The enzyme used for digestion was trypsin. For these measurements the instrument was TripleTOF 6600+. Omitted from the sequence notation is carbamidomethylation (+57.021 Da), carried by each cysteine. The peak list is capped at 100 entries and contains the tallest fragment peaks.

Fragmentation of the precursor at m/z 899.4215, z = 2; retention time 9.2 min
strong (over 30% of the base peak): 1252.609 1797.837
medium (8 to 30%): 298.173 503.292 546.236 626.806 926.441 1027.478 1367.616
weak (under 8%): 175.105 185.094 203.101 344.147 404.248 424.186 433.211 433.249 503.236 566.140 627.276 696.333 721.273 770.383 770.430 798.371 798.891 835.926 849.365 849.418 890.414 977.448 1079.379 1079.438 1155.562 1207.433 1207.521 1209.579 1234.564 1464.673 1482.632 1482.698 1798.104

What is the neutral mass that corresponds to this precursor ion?
Take the m/z, subtract 1.00728, multiply what remains by 2, and you get 1796.828 Da.

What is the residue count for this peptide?
Residues: 15.

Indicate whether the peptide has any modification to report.
No, there is none to report.

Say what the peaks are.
{"404.248": "y3+", "926.441": "y7+", "1027.478": "y8+", "1155.562": "y9+", "1252.609": "y10+", "626.806": "y10++", "1367.616": "y11+", "1482.632": "y12+", "798.371": "y13++", "203.101": "b2+", "546.236": "b5+", "1234.564": "y10-H2O+", "1464.673": "y12-H2O+", "185.094": "b2-H2O+", "298.173": "b3-H2O+", "175.105": "a2+", "890.414": "parent-H2O++", "1797.837": "parent+"}

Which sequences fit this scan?
TTIDDPQTTEYEKEK
Probability: 0.99
Other possibilities: none found

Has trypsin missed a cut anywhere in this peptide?
Missed cleavages: 1; C-terminal to K13.

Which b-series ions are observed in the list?
b2 and b5.

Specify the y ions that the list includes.
y3, y7, y8, y9, y10, y11, y12 and y13.

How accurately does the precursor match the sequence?
Since the calculated m/z is 899.4231, the error works out to -1.8 ppm.